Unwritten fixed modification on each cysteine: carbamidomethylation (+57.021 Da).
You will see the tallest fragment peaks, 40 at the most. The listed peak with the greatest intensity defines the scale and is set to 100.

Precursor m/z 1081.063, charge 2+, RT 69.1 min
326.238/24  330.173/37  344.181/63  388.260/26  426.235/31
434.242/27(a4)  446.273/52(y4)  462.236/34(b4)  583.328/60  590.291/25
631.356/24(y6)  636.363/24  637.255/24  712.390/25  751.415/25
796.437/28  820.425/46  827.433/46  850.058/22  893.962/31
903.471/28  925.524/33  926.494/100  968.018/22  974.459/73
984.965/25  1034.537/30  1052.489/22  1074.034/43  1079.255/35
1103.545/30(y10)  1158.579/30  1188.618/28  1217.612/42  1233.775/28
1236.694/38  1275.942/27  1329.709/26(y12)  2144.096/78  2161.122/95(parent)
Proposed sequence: SLNFIEQIIEDDLANGLTR
Estimated confidence: 90%
Other possibilities: n/a
PTMs: none | Formula: C94H153N25O33 | Intensity explained: 19%

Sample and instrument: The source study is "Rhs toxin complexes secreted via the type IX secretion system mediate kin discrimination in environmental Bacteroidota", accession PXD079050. The sample was sourced from Chryseobacterium nematophagum. Sample details: material: culture supernatant (secreted proteins); time: overnight culture; extract: TCA precipitation. Proteins were subjected to digestion with trypsin. Data acquired on timsTOF HT.